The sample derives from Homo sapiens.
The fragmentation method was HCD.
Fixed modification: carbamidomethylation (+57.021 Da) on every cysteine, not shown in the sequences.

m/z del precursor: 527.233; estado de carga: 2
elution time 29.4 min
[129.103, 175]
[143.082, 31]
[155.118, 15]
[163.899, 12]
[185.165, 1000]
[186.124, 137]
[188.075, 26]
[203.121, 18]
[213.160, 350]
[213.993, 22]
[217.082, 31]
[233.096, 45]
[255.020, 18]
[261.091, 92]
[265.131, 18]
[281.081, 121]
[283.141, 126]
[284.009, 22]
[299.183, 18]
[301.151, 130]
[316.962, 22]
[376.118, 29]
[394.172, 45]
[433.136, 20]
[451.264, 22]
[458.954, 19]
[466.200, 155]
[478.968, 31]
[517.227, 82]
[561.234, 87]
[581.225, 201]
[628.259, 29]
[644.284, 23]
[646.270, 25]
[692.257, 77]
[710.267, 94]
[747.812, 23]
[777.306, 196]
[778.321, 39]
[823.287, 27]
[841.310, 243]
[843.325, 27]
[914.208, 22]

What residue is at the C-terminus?
The residue is aspartate (D).

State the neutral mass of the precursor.
Take the m/z, subtract 1.00728, multiply what remains by 2, and you get 1052.451 Da.

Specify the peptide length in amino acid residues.
The peptide has 9 residues.

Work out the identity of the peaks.
a_2: 185.165
int(GK): 186.124
b_2: 213.160
y_2-CH4SO: 217.082
int(ME-CO): 233.096
int(ME): 261.091
y_2: 281.081
int(DGK): 301.151
int(MED): 376.118
y_4: 466.200
y_5-CH4SO: 517.227
y_5: 581.225
y_6-CH4SO: 646.270
y_6-H2O: 692.257
y_6: 710.267
y_7-CH4SO: 777.306
y_7: 841.310

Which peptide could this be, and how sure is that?
LVMEDGKM[Oxidation]D, probability 0.99